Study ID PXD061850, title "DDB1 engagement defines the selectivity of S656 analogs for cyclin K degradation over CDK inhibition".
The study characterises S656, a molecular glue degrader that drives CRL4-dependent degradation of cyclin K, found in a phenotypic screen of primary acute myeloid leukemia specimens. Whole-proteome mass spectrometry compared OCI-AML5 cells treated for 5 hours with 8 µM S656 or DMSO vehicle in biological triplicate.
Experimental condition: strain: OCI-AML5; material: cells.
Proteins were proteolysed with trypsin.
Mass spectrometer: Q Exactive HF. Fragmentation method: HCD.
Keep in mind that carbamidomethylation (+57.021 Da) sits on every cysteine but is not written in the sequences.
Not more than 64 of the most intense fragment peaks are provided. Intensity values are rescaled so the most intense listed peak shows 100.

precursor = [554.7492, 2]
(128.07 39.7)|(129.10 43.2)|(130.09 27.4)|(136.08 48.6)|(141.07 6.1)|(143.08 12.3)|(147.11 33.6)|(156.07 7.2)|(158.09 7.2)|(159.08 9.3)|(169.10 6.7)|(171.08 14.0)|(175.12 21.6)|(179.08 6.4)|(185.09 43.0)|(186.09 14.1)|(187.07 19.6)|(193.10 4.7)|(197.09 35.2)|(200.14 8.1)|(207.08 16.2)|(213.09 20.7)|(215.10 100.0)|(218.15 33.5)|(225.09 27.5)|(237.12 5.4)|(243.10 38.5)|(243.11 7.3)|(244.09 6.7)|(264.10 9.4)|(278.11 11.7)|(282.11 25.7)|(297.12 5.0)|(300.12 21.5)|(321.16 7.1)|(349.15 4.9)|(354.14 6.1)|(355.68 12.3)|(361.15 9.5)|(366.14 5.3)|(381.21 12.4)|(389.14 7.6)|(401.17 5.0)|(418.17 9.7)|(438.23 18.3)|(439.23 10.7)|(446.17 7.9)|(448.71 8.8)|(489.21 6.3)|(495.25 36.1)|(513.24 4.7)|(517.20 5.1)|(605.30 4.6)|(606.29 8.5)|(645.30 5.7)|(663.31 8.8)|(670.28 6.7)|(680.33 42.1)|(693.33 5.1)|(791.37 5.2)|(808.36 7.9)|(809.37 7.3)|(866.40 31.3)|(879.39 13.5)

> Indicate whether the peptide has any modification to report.
Yes, the following: an acetaldehyde adduct on the N-terminus.

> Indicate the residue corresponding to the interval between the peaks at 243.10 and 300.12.
The step is 57.02; glycine (G) has residue mass 57.02 and matches it.

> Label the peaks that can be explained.
y1 = 147.11, y2 = 218.15, y3 = 381.21, y4 = 438.23, y5 = 495.25, y7 = 680.33, y8 = 809.37, y9 = 866.40, b1 = 156.07, b2 = 243.10, b3 = 300.12, y1-H2O = 129.10, y1-NH3 = 130.09, y2-H2O = 200.14, y6-NH3 = 606.29, y7-NH3 = 663.31, y8-H2O = 791.37, b2-H2O = 225.09, b3-H2O = 282.11, a1 = 128.07, a2 = 215.10, internal-GQ-CO = 158.09, internal-GE-CO = 159.08, internal-GQ = 186.09, internal-GE = 187.07, internal-GQG = 243.11, internal-GEG = 244.09, internal-GGY = 278.11, internal-GGYA = 349.15, immonium Y = 136.08

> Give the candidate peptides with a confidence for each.
(+26)-ESGEGQGGYAK
Posterior probability: 0.90